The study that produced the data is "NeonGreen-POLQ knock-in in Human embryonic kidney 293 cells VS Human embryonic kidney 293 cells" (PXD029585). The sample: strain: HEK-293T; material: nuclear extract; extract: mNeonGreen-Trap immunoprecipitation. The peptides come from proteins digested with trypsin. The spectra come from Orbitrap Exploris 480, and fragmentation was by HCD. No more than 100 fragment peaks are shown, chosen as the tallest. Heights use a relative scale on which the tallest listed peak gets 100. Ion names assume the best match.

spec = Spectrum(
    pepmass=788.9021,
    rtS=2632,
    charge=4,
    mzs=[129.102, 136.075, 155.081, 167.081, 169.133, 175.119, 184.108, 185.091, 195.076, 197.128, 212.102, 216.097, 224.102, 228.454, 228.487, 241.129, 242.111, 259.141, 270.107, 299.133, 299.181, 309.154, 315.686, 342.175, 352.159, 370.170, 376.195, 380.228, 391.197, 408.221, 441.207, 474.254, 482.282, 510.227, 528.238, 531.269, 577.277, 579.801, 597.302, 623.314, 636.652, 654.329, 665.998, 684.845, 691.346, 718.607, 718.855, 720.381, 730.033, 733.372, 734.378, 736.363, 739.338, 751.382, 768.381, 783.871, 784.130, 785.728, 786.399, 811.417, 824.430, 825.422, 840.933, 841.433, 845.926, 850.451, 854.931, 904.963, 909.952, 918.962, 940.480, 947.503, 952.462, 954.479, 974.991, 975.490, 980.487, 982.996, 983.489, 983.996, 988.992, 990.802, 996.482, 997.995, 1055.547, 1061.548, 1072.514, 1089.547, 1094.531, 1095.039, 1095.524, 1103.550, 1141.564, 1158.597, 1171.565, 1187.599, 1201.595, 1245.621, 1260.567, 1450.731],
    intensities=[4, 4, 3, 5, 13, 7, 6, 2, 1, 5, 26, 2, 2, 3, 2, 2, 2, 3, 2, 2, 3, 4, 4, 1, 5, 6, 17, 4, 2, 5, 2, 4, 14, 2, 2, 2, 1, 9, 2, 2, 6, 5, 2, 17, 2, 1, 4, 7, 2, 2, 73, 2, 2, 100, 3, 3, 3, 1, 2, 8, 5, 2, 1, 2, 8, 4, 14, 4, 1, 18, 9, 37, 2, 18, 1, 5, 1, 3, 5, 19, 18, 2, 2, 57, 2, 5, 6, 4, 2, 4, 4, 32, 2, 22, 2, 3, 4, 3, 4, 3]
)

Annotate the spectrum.
175.119 [y1], 482.282 [y4], 654.329 [y6], 751.382 [y7], 376.195 [y7^2+], 850.451 [y8], 947.503 [y9], 474.254 [y9^2+], 1061.548 [y10], 1158.597 [y11], 579.801 [y11^2+], 1245.621 [y12], 623.314 [y12^2+], 299.181 [b3], 824.430 [b8], 684.845 [b13^2+], 734.378 [b14^2+], 811.417 [b16^2+], 854.931 [b17^2+], 918.962 [b18^2+], 954.479 [b19^2+], 636.652 [b19^3+], 997.995 [b20^2+], 1103.550 [b22^2+], 768.381 [b23^3+], 1201.595 [b24^2+], 733.372 [y7-18], 1141.564 [y11-17], 1450.731 [b14-17], 845.926 [b17-18^2+], 909.952 [b18-18^2+], 988.992 [b20-18^2+], 1094.531 [b22-18^2+], 155.081 [PG internal], 167.081 [SP-18 internal], 169.133 [VP-28 internal], 184.108 [PN-28 internal], 185.091 [SP internal], 197.128 [VP internal], 212.102 [PN internal], 216.097 [SQ internal], 224.102 [PGS-18 internal], 242.111 [PGS internal], 270.107 [PGD internal], 299.133 [SPN internal], 309.154 [PNP internal], 370.170 [PGSQ internal], 408.221 [PNPV internal], 441.207 [PGSQA internal], 528.238 [PGSQAS internal]

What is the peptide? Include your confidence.
AARPEIADRATSEVPGSQASPNPVPGDGLHR
Reliability: confident
Competing matches: nothing close

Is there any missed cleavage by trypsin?
Cleavage was missed after R9, for a total of 1.